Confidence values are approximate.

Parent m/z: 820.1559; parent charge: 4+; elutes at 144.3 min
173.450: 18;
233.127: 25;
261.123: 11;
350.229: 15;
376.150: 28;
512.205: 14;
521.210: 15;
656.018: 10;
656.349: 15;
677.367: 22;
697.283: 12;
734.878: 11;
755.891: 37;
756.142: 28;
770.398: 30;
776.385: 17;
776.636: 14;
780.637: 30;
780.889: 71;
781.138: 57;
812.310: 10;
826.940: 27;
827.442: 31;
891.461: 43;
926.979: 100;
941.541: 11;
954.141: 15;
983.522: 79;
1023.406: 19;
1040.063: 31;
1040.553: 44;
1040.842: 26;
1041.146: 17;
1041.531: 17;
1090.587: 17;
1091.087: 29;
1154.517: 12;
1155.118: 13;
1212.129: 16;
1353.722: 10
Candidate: GTPYDTGYDQTLLAEIADHFQPIRDEALK, 90%
Modifications: none | Chemical formula: C146H221N37O49 | Matched intensity: 65% | Bond coverage: 12 of 28 | Organism: Enterocloster hominis | Neutral mass: 3276.594 Da
Fragment assignments:
926.979,y16^2
983.522,y17^2
780.889,y27^4+i
781.138,y27^4+2i
891.461,y15^2
1040.063,y18^2
827.442,y14^2+i
770.398,y13^2
780.637,y27^4
1091.087,y19^2+i
376.150,int. PYD
826.940,y14^2
677.367,y11^2
1090.587,y19^2
1212.129,y21^2
656.349,y17^3+i
697.283,int. PYDTGY
734.878,y12^2
941.541,y8
656.018,y17^3
1353.722,y11

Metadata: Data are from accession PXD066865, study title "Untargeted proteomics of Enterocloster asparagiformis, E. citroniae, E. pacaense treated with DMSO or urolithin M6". The sample: material: cell lysate; treatment: vehicle (DMSO); time: 4 h. The sample was digested using trypsin. Instrument used: Orbitrap Fusion.